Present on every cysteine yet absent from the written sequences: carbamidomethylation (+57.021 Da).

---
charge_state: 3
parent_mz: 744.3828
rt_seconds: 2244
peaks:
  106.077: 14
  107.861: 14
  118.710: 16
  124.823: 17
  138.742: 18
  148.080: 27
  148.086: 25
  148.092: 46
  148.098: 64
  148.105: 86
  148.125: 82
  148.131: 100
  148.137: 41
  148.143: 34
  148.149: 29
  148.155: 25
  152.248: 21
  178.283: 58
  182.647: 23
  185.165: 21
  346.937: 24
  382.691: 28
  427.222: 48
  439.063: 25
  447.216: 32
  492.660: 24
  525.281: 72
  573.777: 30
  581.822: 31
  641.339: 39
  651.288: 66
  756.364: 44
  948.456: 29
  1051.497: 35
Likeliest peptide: AERPHYVLTLSAHDQGSPPR
ID confidence: probable
Modified residues: none
Monoisotopic mass: 2230.1243 Da
Precursor error: +1.0 ppm
Intensity explained: 23%
Cleavages seen: 5 of 19
Neutral mass: 2230.127 Da
What each peak is: 427.22 b7++, 447.22 y8++, 525.28 b9-H2O++, 581.82 b10-H2O++, 641.34 y6, 756.36 y7, 1051.50 y10

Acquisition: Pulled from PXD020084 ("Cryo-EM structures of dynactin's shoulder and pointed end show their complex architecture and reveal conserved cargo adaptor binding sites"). The sample originates from Homo sapiens. Structural study of the dynactin complex combining cryo-EM with crosslinking mass spectrometry to build models of the shoulder and pointed end. Purified dynactin was crosslinked with BS3, digested, and crosslinked peptides were enriched by strong cation exchange and size exclusion chromatography fractionation before LC-MS/MS; crosslinks support subunit assignment. Recorded for this sample: run type: fraction series; material: purified dynactin complex from brain; treatment: BS3 crosslinking; dose: 1.5 mM BS3; time: 2 hours crosslinking at 4 °C; extract: strong cation exchange crosslink enrichment; fraction: SCX fractions 22-23. The protease used was trypsin. Instrument of acquisition: Orbitrap Fusion Lumos.